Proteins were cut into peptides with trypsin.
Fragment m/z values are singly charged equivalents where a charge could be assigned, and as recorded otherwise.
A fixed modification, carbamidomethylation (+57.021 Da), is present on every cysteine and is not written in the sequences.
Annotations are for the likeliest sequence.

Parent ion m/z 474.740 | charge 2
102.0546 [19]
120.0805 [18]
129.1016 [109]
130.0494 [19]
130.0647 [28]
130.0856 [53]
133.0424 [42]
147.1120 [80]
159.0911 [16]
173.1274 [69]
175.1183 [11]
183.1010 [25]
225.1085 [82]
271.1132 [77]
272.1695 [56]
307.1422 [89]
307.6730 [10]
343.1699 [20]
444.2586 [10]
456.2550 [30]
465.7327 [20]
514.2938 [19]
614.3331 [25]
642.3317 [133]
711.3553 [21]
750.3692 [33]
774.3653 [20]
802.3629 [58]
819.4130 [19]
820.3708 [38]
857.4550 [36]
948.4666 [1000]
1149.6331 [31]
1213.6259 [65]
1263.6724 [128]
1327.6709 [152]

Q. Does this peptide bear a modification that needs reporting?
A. Yes. Reportable: acetylation on the N-terminus.

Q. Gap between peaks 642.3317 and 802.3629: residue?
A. Peak-to-peak difference 160.0312; matches cysteine (C) with carbamidomethylation, residue mass 160.0306.

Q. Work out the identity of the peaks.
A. 147.1120 y1+ +K; 307.1422 y2+ +C; 130.0494 b1+ +[Acetyl]-S; 343.1699 b3+ +GR; 456.2550 b4+ +L; 642.3317 b5+ +W; 802.3629 b6+ +C; 129.1016 y1-H2O+; 130.0856 y1-NH3+; 102.0546 a1+; 774.3653 a6+; 465.7327 precursor-H2O++; 948.4666 precursor+; 133.0424 imm C(cam); 159.0911 imm W

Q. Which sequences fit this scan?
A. [Acetyl]-SGRLWCK (almost certain, 99%)

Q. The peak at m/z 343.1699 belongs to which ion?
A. The peak at m/z 343.1699 is b3+: the first 3 residues (SGR), charge 1+.

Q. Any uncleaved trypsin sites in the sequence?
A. Number missed: 1, directly after R3.

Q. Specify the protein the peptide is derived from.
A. Large ribosomal subunit protein eL33 (Rpl35a, O55142, Mus musculus), residues 2 to 8.